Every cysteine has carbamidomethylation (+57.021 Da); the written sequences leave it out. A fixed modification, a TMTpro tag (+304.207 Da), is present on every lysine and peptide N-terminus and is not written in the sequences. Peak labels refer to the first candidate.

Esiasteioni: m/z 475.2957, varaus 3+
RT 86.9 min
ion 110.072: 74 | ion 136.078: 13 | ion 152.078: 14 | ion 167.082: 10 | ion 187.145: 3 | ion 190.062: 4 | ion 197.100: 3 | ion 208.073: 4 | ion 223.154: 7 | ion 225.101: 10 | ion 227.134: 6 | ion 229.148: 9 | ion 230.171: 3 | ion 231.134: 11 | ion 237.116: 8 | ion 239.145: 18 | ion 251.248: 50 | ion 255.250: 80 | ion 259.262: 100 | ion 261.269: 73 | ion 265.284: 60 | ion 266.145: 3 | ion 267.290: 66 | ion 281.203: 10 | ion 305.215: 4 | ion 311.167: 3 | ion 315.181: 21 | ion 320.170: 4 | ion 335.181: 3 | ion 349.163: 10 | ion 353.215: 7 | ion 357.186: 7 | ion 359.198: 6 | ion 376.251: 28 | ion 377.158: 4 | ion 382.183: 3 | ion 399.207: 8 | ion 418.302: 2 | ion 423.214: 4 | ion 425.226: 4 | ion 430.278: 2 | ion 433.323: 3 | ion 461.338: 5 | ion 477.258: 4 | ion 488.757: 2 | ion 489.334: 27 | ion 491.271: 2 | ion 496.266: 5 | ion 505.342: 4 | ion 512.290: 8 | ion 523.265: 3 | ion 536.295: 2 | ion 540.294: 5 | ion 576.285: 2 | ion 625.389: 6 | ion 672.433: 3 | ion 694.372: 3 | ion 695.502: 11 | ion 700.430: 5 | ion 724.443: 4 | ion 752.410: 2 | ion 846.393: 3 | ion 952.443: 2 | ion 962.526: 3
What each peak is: imm(H) at 110.07 | whole tag at 305.22 | b1 at 376.25 | y3-NH3 at 382.18 | y3 at 399.21 | a2 at 461.34 | b2 at 489.33 | y4 at 512.29 | a4 at 672.43 | b4 at 700.43 | y6 at 724.44
Proposed peptides:
1) AIPNVIISHR (99%)
Calculated monoisotopic mass: 1422.8632 Da | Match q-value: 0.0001 | Precursor neutral mass: 1422.865 Da

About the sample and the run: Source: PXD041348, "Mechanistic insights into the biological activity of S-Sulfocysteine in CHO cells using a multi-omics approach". The sample was sourced from Cricetulus griseus. Sample conditions: run type: fraction series; strain: CHO-K1 GS; material: cells; extract: tryptic peptides, high pH reversed-phase fraction; fraction: fraction 4. Proteins were cut into peptides with trypsin. For these measurements the instrument was timsTOF Pro.